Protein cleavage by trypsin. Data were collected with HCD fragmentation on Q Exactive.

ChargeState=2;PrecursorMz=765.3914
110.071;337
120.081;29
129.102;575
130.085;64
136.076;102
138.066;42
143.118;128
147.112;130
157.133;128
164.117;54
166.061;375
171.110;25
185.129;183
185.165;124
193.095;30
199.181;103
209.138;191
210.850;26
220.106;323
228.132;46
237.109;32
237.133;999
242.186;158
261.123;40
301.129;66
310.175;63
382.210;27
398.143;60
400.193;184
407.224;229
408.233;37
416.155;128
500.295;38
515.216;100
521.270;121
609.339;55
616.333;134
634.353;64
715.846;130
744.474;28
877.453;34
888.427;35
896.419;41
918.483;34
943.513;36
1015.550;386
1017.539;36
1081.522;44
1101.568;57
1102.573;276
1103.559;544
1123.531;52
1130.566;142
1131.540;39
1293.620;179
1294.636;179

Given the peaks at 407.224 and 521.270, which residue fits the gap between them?
The spacing of 114.046 matches asparagine (N), whose residue mass is 114.043.

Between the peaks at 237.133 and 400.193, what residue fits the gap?
For a gap of 163.060, the match is tyrosine (Y), with residue mass 163.063.

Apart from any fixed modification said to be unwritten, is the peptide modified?
No, nothing to report.

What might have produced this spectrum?
VHYDPNGILNPYK
P(correct): 0.99
Competing matches: none

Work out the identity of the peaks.
imm H = 110.07; y1-H2O = 129.10; y1-NH3 = 130.09; imm Y = 136.08; internal GI-CO = 143.12; y1 = 147.11; internal GI = 171.11; a2 = 209.14; internal LN = 228.13; b2 = 237.13; internal PY = 261.12; internal HY = 301.13; y2 = 310.18; b3 = 400.19; y3 = 407.22; internal HYD = 416.16; b4 = 515.22; y4 = 521.27; y5 = 634.35; y12²⁺ = 715.85; b8 = 896.42; y8 = 918.48; y9 = 1015.55; b10 = 1123.53; y10 = 1130.57; y11 = 1293.62

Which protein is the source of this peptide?
D-2-hydroxyglutarate--pyruvate transhydrogenase DLD2 (DLD2, P46681), residues 516 to 528.

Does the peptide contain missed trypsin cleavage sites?
No, none.